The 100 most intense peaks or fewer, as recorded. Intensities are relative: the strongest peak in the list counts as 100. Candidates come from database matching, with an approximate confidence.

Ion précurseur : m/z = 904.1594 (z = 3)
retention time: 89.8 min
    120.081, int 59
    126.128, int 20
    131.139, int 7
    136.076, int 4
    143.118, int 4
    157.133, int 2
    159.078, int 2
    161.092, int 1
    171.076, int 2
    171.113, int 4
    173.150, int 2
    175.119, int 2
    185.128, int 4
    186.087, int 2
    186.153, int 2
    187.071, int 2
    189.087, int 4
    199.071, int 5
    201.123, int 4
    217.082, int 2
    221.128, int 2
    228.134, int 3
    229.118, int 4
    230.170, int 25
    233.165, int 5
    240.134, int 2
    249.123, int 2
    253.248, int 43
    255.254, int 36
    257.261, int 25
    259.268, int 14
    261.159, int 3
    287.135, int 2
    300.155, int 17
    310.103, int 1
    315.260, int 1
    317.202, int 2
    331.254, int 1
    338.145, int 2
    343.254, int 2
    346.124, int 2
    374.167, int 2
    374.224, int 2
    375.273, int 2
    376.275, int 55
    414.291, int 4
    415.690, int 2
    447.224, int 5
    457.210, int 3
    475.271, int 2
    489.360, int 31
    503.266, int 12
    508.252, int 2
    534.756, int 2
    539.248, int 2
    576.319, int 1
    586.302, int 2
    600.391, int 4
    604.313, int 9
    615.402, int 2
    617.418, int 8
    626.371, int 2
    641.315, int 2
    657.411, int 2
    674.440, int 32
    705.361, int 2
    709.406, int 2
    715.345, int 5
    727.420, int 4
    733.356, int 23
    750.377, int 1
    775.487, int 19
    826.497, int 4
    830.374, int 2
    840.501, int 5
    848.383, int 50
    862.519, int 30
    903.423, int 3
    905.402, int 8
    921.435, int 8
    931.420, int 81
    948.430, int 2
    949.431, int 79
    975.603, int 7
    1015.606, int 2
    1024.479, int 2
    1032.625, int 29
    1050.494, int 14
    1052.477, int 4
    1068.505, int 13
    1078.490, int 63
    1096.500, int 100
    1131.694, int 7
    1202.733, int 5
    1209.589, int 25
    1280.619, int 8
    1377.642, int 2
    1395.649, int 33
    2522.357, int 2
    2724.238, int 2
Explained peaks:
376.275: y1
489.360: y2
617.418: y3
674.440: y4
775.487: y5
862.519: y6
975.603: y7
1032.625: y8
1131.694: y9
1202.733: y10
317.202: b1
374.224: b2
503.266: b3
604.313: b4
733.356: b5
848.383: b6
949.431: b7
1096.500: b8
1209.589: b9
1280.619: b10
1395.649: b11
600.391: y3-NH3
657.411: y4-NH3
1015.606: y8-NH3
586.302: b4-H2O
715.345: b5-H2O
830.374: b6-H2O
931.420: b7-H2O
1078.490: b8-H2O
1377.642: b11-H2O
475.271: a3
576.319: a4
705.361: a5
921.435: a7
1068.505: a8
143.118: internal AV-CO
157.133: internal IA-CO
159.078: internal TG
161.092: internal ST-CO
171.076: internal ST-H2O
171.113: internal AV
185.128: internal IA
186.087: internal GQ
187.071: internal GE
189.087: internal ST
199.071: internal DT-H2O
201.123: internal LS
217.082: internal DT
221.128: internal TF-CO
228.134: internal AVG
229.118: internal DL
233.165: internal FI-CO
249.123: internal TF
261.159: internal FI
287.135: internal TGQ
300.155: internal IAD
346.124: internal TED
374.167: internal STGQ
447.224: internal FIAD
120.081: F immonium
230.170: intact tag
126.128: tag reporter
131.139: tag reporter
Suggested sequence: (tmt)-SGETEDTFIADLAVGLSTGQIK(tmt) (0.99)
Modified residues: a TMT 6/10/11-plex tag on the N-terminus and a TMT 6/10/11-plex tag on K22 | Monoisotopic mass: 2709.4478 Da | Mass error: +3.1 ppm | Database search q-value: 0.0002 | Protein: phosphopyruvate hydratase (KIW84_031434, A0A9D4XT24) | Organism: Pisum sativum | Measured neutral mass: 2709.456 Da | Residues whose order the peaks leave open: none

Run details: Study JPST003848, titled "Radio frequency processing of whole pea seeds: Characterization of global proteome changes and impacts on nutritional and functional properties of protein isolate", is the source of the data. Taxon: Lathyrus oleraceus subsp. oleraceus. Conditions of this sample: material: seed protein isolate. Cleaved with trypsin. Acquired on Q Exactive.